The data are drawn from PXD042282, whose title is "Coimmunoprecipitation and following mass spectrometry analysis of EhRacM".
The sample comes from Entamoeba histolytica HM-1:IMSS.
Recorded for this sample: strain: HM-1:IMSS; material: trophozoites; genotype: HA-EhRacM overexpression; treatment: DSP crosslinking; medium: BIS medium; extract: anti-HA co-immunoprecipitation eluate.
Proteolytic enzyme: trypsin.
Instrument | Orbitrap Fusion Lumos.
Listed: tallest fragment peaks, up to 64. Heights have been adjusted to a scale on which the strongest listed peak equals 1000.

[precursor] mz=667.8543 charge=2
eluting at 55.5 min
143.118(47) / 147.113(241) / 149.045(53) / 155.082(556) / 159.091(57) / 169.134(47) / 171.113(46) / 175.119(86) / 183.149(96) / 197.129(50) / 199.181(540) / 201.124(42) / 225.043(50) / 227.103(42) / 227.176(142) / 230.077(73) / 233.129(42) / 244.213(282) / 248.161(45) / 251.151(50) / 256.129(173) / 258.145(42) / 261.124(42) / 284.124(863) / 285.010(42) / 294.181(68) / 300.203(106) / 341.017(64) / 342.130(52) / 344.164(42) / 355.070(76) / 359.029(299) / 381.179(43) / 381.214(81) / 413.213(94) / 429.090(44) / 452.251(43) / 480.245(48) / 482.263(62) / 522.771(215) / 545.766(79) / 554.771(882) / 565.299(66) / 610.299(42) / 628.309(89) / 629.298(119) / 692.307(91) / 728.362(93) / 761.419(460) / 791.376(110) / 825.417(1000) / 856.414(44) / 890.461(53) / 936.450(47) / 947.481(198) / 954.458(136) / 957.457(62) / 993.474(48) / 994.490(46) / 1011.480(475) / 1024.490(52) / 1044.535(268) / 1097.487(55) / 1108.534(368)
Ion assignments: y1 (147.113), y2 (294.181), y3 (381.214), y4 (482.263), y5 (629.298), y6 (728.362), y7 (825.417), y7^2+ (413.213), y8 (954.458), y9 (1011.480), y10 (1108.534), y10^2+ (554.771), b2 (227.176), y5-CH4SO (565.299), y7-CH4SO (761.419), y8-CH4SO (890.461), y8-H2O (936.450), y9-CH4SO (947.481), y9-H2O (993.474), y10-CH4SO (1044.535), y10-CH4SO^2+ (522.771), y10-H2O^2+ (545.766), a2 (199.181), internal PG (155.082), internal PV-CO (169.134), internal PV (197.129), internal EP (227.103), internal PGE (284.124), internal PVM[+15.9949] (344.164), internal PGEP (381.179), internal PGEPV (480.245)
Plausible peptides:
- LIPGEPVM[+15.9949]TSFK | near certain, 99%
PTMs: oxidation on M8 | Elemental formula: C61H99N13O18S | Calculated mass: 1333.6952 Da | Precursor error: -0.8 ppm | Share of listed intensity explained: 74% | Backbone bonds with an ion: 10 of 11 | From protein: leucine--tRNA ligase (EHI_161970, C4M6P0) | Protein positions: 1061-1072 | Taxon: Entamoeba histolytica | Measured neutral mass: 1333.694 Da | Residues whose order the peaks leave open: none